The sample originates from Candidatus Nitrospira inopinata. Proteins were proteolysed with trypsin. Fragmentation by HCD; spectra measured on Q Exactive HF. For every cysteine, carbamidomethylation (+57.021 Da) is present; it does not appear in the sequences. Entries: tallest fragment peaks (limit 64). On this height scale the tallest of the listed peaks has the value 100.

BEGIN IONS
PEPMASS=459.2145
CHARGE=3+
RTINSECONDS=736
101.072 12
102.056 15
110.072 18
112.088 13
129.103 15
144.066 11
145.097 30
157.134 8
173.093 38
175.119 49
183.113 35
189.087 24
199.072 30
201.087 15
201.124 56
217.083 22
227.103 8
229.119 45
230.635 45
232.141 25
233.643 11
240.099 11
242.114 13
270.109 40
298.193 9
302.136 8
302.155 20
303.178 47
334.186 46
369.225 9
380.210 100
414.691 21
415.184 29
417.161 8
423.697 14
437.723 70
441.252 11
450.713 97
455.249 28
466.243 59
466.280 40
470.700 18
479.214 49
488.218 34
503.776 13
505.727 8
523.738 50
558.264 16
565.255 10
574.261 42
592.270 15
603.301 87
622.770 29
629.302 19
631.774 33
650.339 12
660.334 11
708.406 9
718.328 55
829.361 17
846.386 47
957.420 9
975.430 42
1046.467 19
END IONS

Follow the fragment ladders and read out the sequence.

The precursor m/z of 459.2145 at charge 3+ translates to a neutral mass of 1374.622 Da.

y series from the C-terminal end, starting value H2O + H+ (19.018):
y1 175.119: +156.101 = R
y2 232.141: +57.022 = G
y3 303.178: +71.037 = A
y4 466.243: +163.065 = Y
y5 603.301: +137.058 = H
y6 718.328: +115.027 = D
y7 846.386: +128.058 = Q
y8 975.430: +129.044 = E
y9 1046.467: +71.037 = A
Step from the final y ion to the whole peptide (MH+): 329.16 = a stretch of undetermined residues

Partial sequence: [329.16]AEQDHYAGR.

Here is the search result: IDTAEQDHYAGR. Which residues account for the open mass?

Gap 329.16 -> IDT (329.159)
Peptide mass: 1374.616 Da (calculated).

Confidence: near certain, 99%
Explained peaks: {"603.301": "y(5)", "466.243": "y(4)", "201.124": "a(2)", "718.328": "y(6)", "523.738": "y(9)^2+", "479.214": "y(8)-H2O^2+", "175.119": "y(1)", "846.386": "y(7)", "303.178": "y(3)", "229.119": "b(2)", "574.261": "y(10)^2+", "975.430": "y(8)", "173.093": "internal TA", "488.218": "y(8)^2+", "631.774": "y(11)^2+", "145.097": "internal TA-CO", "199.072": "internal DT-H2O", "622.770": "y(11)-H2O^2+", "415.184": "y(7)-NH3^2+", "232.141": "y(2)", "189.087": "internal DT-CO", "217.083": "internal DT", "414.691": "y(7)-H2O^2+", "302.155": "y(5)^2+", "1046.467": "y(9)", "110.072": "imm(H)", "829.361": "y(7)-NH3", "201.087": "internal AE", "102.056": "imm(E)", "423.697": "y(7)^2+", "112.088": "imm(R-NH3)", "101.072": "imm(Q)", "565.255": "y(10)-H2O^2+", "957.420": "y(8)-H2O", "302.136": "internal TAE", "417.161": "internal DTAE"}